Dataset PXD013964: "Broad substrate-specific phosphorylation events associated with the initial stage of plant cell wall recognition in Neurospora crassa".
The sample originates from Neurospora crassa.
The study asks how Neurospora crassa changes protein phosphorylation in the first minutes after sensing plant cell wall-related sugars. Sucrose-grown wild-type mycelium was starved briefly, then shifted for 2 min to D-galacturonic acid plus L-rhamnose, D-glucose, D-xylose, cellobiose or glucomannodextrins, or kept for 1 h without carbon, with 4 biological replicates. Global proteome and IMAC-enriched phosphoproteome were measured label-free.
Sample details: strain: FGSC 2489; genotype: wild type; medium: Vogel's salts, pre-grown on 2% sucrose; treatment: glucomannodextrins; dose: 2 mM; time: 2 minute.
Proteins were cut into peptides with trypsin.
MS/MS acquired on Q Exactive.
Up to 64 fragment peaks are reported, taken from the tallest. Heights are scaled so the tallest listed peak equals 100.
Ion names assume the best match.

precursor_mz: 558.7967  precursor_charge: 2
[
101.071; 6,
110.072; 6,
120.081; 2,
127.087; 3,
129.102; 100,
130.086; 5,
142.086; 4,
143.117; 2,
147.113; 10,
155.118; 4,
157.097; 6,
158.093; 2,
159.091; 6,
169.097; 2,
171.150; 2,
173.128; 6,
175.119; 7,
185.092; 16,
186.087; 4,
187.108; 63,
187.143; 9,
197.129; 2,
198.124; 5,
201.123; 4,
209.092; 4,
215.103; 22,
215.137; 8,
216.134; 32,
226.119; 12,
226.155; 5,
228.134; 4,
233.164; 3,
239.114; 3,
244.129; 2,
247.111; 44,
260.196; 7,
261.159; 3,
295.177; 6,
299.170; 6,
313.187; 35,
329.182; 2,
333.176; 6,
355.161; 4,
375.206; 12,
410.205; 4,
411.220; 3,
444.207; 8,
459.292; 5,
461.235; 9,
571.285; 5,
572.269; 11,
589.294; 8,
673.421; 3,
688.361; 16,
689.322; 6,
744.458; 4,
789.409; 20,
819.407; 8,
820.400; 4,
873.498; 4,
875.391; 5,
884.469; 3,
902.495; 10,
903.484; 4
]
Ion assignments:
- y1, 147.113
- y3, 333.176
- y4, 461.235
- y5, 589.294
- y6, 688.361
- y7, 789.409
- y8, 902.495
- b2, 215.103
- y1-H2O, 129.102
- y1-NH3, 130.086
- y4-NH3, 444.207
- y5-H2O, 571.285
- y5-NH3, 572.269
- b4-H2O, 411.220
- a2, 187.108
- internal TVQ, 329.182
- imm. Q, 101.071
Putative peptide: DVLTVQQGEK
Assignment confidence: confident
Mods: none
Chemical formula: C47H81N13O18
Calculated mass: 1115.5823 Da
Error: -3.0 ppm
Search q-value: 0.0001
From protein: Protein arginine N-methyltransferase 1 (prm-1, Q7SD47)
Order not shown by the fragments: D1-V2, G8-E9